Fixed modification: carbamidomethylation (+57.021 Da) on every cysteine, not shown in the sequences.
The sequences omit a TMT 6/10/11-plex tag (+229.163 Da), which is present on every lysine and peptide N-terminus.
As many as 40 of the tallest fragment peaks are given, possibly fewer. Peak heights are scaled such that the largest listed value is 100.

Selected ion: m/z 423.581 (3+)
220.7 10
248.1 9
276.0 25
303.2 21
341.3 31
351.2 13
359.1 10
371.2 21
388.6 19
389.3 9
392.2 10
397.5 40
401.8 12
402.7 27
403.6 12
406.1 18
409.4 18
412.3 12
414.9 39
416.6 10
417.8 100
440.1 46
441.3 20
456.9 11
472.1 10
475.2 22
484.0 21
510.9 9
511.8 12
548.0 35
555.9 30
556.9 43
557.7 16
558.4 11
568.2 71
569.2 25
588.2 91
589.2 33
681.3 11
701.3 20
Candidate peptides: {"GSTLIQHQR": "99%"}
Monoisotopic mass: 1267.7200 Da; Share of listed intensity explained: 61%; Bonds covered: 6 of 8; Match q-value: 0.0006
Identified fragments: 417.8 -> p-H2O^3 | 588.2 -> b4 | 568.2 -> y4 | 440.1 -> y3 | 397.5 -> y6^2 | 548.0 -> b8^2 | 589.2 -> b4 13C | 341.3 -> y5^2 | 569.2 -> y4 13C | 475.2 -> b3 | 303.2 -> y2 | 484.0 -> b7^2 | 701.3 -> b5 | 406.1 -> b6-H2O^2 | 351.2 -> b5^2 | 681.3 -> y5 | 220.7 -> y3^2

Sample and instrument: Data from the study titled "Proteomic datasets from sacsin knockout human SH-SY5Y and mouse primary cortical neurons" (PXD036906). Sample organism: Mus musculus. Digestion of the proteins employed trypsin. Peptides were fragmented with CID. The fragment scans are low resolution (about ±0.5 m/z).